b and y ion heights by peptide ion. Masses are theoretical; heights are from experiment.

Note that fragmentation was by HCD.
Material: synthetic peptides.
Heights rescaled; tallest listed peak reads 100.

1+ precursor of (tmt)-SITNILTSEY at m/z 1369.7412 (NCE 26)
```
317.202 ... 5% b1+
430.286 ... 13% b2+
531.334 ... 14% b3+
612.288 ... 1% y5+
645.377 ... 31% b4+
758.461 ... 85% b5+
871.545 ... 100% b6+
972.593 ... 74% b7+
1059.625 ... 33% b8+
1188.667 ... 73% b9+
```

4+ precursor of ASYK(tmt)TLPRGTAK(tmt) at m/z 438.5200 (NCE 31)
```
159.076 ... 6% b2+
340.202 ... 2% b4++
376.276 ... 14% y1+
390.726 ... 1% b5++
429.772 ... 100% y6++
447.313 ... 7% y2+
477.313 ... 33% y9+++
486.314 ... 12% y7++
531.668 ... 47% y10+++
536.837 ... 58% y8++
560.678 ... 27% y11+++
605.382 ... 4% y4+
679.398 ... 2% b4+
780.445 ... 1% b5+
```

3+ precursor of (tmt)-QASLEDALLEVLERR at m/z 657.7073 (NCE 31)
```
166.114 ... 86% y2++
175.119 ... 45% y1+
230.635 ... 1% y3++
287.177 ... 3% y4++
331.220 ... 40% y2+
336.711 ... 36% y5++
358.229 ... 17% b1+
401.233 ... 6% y6++
429.266 ... 8% b2+
457.775 ... 9% y7++
460.263 ... 5% y3+
514.317 ... 6% y8++
516.298 ... 10% b3+
549.835 ... 100% y9++
573.347 ... 7% y4+
607.349 ... 17% y10++
629.382 ... 12% b4+
671.870 ... 2% y11++
672.415 ... 5% y5+
728.412 ... 1% y12++
758.425 ... 7% b5+
771.928 ... 4% y13++
801.458 ... 6% y6+
807.446 ... 12% y14++
873.452 ... 25% b6+
899.001 ... 19% b14++
914.542 ... 2% y7+
944.489 ... 18% b7+
1057.573 ... 10% b8+
1170.657 ... 1% b9+
```

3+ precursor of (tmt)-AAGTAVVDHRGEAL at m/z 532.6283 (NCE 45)
```
132.102 ... 9% y1+
203.139 ... 3% y2+
301.207 ... 21% b1+
341.685 ... 3% y6++
372.244 ... 21% b2+
399.199 ... 1% y7++
429.266 ... 37% b3+
530.314 ... 100% b4+
545.304 ... 9% y5+
601.351 ... 91% b5+
682.363 ... 67% y6+
697.373 ... 2% b12++
700.419 ... 15% b6+
797.390 ... 12% y7+
896.458 ... 10% y8+
914.514 ... 4% b8+
995.527 ... 2% y9+
```

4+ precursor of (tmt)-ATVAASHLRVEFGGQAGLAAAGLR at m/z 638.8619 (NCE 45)
```
175.119 ... 73% y1+
288.203 ... 6% y2+
301.207 ... 33% b1+
345.224 ... 11% y3+
379.563 ... 8% b9+++
402.255 ... 34% b2+
416.262 ... 41% y4+
434.248 ... 16% b7++
455.600 ... 14% b11+++
487.299 ... 61% y5+
490.790 ... 8% b8++
501.323 ... 38% b3+
504.623 ... 5% b12+++
523.630 ... 11% b13+++
542.637 ... 5% b14+++
558.336 ... 100% y6+
568.841 ... 20% b9++
572.361 ... 47% b4+
585.323 ... 8% b15+++
618.375 ... 8% b10++
643.398 ... 33% b5+
671.420 ... 19% y7+
682.896 ... 52% b11++
728.441 ... 52% y8+
730.430 ... 30% b6+
756.430 ... 12% b12++
784.941 ... 22% b13++
799.478 ... 44% y9+
813.452 ... 48% b14++
867.489 ... 6% b7+
877.481 ... 25% b15++
913.000 ... 6% b16++
941.510 ... 9% b17++
980.573 ... 6% b8+
1026.558 ... 5% y21++
```

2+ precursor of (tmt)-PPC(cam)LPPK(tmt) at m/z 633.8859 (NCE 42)
```
327.223 ... 5% b1+
376.276 ... 74% y1+
473.328 ... 38% y2+
570.381 ... 100% y3+
584.306 ... 27% b3+
683.465 ... 8% y4+
697.390 ... 29% b4+
794.443 ... 2% b5+
843.496 ... 2% y5+
940.549 ... 10% y6+
```

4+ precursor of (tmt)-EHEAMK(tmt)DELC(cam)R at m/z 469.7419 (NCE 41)
```
175.119 ... 37% y1+
248.639 ... 40% b2++
313.161 ... 42% b3++
335.150 ... 9% y2+
348.679 ... 19% b4++
359.213 ... 100% b1+
433.897 ... 5% b7+++
448.234 ... 19% y3+
496.272 ... 87% b2+
525.284 ... 20% y6++
577.276 ... 28% y4+
590.804 ... 18% y7++
625.314 ... 13% b3+
626.323 ... 28% y8++
650.342 ... 3% b7++
690.844 ... 6% y9++
692.303 ... 18% y5+
696.351 ... 7% b4+
714.863 ... 3% b8++
```

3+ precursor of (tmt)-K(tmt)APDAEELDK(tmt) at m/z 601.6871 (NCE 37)
```
294.218 ... 9% b1++
329.736 ... 13% b2++
376.276 ... 40% y1+
378.263 ... 2% b3++
435.776 ... 100% b4++
471.295 ... 7% b5++
491.303 ... 17% y2+
535.816 ... 20% b6++
573.298 ... 1% y8++
587.428 ... 8% b1+
600.337 ... 25% b7++
604.387 ... 16% y3+
656.879 ... 6% b8++
658.465 ... 5% b2+
714.393 ... 23% b9++
733.429 ... 12% y4+
862.472 ... 6% y5+
870.545 ... 7% b4+
933.509 ... 28% y6+
1048.536 ... 4% y7+
1070.625 ... 3% b6+
1145.589 ... 10% y8+
1199.667 ... 4% b7+
1216.626 ... 5% y9+
1427.778 ... 2% b9+
```